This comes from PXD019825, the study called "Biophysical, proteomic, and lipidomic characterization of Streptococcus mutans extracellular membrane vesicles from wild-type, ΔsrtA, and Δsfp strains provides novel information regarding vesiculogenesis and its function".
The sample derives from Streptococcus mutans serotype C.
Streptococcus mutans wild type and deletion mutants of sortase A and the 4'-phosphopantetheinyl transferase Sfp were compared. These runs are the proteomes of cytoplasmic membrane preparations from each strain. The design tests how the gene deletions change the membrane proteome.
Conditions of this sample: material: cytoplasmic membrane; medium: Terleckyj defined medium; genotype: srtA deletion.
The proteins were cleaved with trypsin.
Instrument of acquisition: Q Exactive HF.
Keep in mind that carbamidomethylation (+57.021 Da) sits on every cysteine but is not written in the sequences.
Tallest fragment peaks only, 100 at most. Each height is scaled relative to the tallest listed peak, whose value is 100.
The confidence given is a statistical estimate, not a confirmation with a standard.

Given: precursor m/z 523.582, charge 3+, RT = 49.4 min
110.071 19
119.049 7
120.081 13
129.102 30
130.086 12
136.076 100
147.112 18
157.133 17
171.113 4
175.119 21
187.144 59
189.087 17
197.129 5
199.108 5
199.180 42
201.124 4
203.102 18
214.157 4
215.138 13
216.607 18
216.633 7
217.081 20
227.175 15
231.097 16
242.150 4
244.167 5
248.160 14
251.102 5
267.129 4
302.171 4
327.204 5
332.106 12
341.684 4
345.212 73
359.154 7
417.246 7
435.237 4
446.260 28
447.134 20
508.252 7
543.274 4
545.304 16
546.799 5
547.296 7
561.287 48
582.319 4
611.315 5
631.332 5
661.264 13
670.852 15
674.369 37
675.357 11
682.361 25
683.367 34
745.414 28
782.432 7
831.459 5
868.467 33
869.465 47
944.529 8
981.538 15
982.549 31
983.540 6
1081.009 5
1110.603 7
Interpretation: TLSEDDYAIDTPTK
Confidence: almost certain
Other possibilities: -
Elemental formula: C67H105N15O28 | Matched intensity: 52% | From protein: Protein translocase subunit SecA (secA, Q8DSF0) | Residues: 244-257 | Precursor neutral mass: 1567.724 Da | Order not fixed by the main ion series: T1-L2, E4-D6
Labelled peaks:
y1-H2O 129.102
y1-NH3 130.086
imm Y 136.076
y1 147.112
internal TP-CO 171.113
a2 187.144
internal SE-CO 189.087
b2-H2O 197.129
internal TP 199.108
internal LS 201.124
b2 215.138
internal SE 217.081
y2 248.160
b3 302.171
y3-H2O 327.204
internal SED 332.106
y3 345.212
y4 446.260
internal SEDD 447.134
y5-H2O 543.274
y5 561.287
b6 661.264
y6 674.369
y7 745.414
Likely co-fragmented peptide: ILTEQLSVHQIER [z=3] - y1 175.119, b2 227.175, y3 417.246, y4 545.304, y5 682.361, y7 868.467, y8 981.538